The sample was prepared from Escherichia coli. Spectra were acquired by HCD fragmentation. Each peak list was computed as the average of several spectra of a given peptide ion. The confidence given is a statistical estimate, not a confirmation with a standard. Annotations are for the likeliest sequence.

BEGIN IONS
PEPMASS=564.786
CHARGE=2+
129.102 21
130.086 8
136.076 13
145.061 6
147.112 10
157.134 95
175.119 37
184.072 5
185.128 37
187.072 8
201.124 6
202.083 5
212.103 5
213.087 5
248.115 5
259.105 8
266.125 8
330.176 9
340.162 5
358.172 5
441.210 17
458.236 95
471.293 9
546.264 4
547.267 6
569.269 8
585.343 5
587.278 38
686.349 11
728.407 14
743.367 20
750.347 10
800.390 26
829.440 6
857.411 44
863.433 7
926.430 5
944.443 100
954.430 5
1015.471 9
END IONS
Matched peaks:
175.12: y(1) +R
458.24: y(4) +PGE
587.28: y(5) +E
686.35: y(6) +V
743.37: y(7) +G
800.39: y(8) +G
857.41: y(9) +G
944.44: y(10) +S
185.13: b(2) +AI
441.21: y(4)-17
569.27: y(5)-18
926.43: y(10)-18
157.13: a(2)
145.06: internal SG
184.07: internal SGG-18
187.07: internal GE
201.12: internal IS
202.08: internal SGG
259.11: internal SGGG
Peptide candidates:
#1 AISGGGVEPGER - near certain, 99%
Elemental formula: C46H77N15O18
Matched intensity: 77%
Bonds covered: 8 of 11
From protein: Nucleoside triphosphatase NudI (nudI, P52006)
Protein's organism: Escherichia coli
Residues the ladder does not order: A1-I2, P9-E11